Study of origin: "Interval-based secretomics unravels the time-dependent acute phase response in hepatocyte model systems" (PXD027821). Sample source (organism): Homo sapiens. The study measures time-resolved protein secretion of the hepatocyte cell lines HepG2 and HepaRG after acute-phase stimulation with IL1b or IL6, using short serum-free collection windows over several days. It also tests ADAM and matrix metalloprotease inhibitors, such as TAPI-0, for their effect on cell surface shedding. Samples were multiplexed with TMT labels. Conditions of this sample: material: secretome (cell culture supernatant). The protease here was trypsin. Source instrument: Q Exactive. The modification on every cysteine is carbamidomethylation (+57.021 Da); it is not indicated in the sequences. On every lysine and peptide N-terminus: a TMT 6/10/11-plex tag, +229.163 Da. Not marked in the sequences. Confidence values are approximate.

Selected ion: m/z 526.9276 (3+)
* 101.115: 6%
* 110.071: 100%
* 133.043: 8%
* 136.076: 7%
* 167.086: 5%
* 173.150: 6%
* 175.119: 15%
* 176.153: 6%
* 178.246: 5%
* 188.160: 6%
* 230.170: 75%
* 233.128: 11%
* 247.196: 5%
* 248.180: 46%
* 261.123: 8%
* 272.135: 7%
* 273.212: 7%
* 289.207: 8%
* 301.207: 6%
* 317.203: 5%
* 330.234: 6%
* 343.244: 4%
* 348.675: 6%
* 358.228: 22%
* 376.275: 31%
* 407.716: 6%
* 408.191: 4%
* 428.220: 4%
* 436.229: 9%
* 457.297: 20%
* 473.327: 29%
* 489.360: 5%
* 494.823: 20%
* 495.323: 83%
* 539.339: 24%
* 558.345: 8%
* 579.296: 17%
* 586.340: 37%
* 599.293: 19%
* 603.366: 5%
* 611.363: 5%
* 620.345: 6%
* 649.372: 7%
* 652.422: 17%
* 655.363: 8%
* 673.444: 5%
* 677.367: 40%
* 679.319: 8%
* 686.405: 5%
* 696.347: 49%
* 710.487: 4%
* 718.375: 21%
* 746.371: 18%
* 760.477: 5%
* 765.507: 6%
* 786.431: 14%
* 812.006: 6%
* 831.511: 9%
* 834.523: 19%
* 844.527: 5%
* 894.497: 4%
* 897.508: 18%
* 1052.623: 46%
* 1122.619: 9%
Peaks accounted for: 110.071 -> imm H; 230.170 -> cleaved tag; 696.347 -> y5; 586.340 -> b3; 358.228 -> b1; 718.375 -> a4; 457.297 -> b2; 599.293 -> y4; 746.371 -> b4; 175.119 -> y1; 436.229 -> y3; 133.043 -> imm C(cam); 558.345 -> a3; 679.319 -> y5-NH3; 272.135 -> y2-NH3; 136.076 -> imm Y; 330.234 -> a1; 348.675 -> y5++; 408.191 -> int(PYF)
Best match: QVECHPYFNR
Estimated confidence: 99%
Modifications: only the fixed ones
Molecular formula: C67[13C]4H104N19[15N]O19S
Intensity explained: 42%
Source protein: Aldo-keto reductase family 1 member C3 (AKR1C3, P42330)
Residues: 190-199
Species: Homo sapiens
Neutral mass: 1577.761 Da
Peptide ends: one end was not made by the enzyme